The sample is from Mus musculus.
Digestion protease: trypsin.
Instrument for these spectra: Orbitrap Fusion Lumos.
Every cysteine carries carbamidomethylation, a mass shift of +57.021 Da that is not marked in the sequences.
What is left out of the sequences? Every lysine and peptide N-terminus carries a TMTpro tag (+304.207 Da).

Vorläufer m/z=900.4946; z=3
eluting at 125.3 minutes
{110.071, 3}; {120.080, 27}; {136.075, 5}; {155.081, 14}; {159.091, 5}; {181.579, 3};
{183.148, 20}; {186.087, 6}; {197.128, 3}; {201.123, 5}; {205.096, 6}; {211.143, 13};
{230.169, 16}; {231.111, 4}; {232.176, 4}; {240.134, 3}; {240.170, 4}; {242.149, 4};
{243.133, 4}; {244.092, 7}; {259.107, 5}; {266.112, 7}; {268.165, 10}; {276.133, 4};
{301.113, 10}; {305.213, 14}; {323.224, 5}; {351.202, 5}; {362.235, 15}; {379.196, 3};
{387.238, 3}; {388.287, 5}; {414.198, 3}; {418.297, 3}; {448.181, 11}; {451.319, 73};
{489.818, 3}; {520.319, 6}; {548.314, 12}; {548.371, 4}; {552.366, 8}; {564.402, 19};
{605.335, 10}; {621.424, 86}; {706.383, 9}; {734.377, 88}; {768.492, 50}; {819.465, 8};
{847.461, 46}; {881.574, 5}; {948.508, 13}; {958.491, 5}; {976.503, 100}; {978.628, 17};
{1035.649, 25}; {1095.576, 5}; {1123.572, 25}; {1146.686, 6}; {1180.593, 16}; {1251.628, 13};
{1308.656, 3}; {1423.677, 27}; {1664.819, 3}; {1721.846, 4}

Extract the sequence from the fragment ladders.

For precursor m/z 900.4946 and charge 3+: neutral mass 2698.462 Da.

y ions: C-terminus first, starting mass water plus a proton (19.018):
y1 451.319: +432.301 = K(+304.21)
y2 564.402: +113.083 = L/I
y3 621.424: +57.022 = G
y4 768.492: +147.068 = F
y5 881.574: +113.082 = L/I
y6 978.628: +97.054 = P
y7 1035.649: +57.021 = G
Gap between the last y ion and the whole peptide (MH+): 1663.82 = an unassigned stretch

We read the b series from the N-terminus, starting from a proton (1.007):
b1 362.235: +361.228 = G with the terminal +304.21
b2 548.314: +186.079 = W
b3 605.335: +57.021 = G
b4 734.377: +129.042 = E
b5 847.461: +113.084 = L/I
b6 976.503: +129.042 = E
b7 1123.572: +147.069 = F
b8 1180.593: +57.021 = G
b9 1251.628: +71.035 = A
b10 1308.656: +57.028 = G
b11 1423.677: +115.021 = D
b13 1664.819: +241.142 = maybe L/I + Q; order not shown
b14 1721.846: +57.027 = G

Partial sequence: GWGELEFGAGD<gap 241.142>GPLFGLK. Each L may be isoleucine.

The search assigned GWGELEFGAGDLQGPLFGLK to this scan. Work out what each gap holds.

241.142 Da is LQ, whose residues add up to 241.143.
Its calculated mass is 2698.462 Da, and the precursor gives 2698.462.

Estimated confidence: 99%
What each peak is:
976.50 → b6
734.38 → b4
621.42 → y3
451.32 → y1
768.49 → y4
847.46 → b5
1423.68 → b11
120.08 → imm(F)
1035.65 → y7
1123.57 → b7
183.15 → internal-PL-CO
564.40 → y2
978.63 → y6
1180.59 → b8
362.24 → b1
305.21 → tag ion
155.08 → internal-GP
1251.63 → b9
211.14 → internal-PL
948.51 → a6
548.31 → b2
605.34 → b3
301.11 → internal-GAGD
268.17 → internal-GPL
706.38 → a4
819.47 → a5
244.09 → internal-AGD
520.32 → a2
205.10 → internal-FG
1146.69 → y8-NH3
186.09 → internal-QG
1095.58 → a7
881.57 → y5
159.09 → imm(W)
958.49 → b6-H2O
243.13 → internal-EL
242.15 → internal-LQ
1721.85 → b14
276.13 → internal-FGA
414.20 → internal-GDLQ
1664.82 → b13
489.82 → y6 2+
1308.66 → b10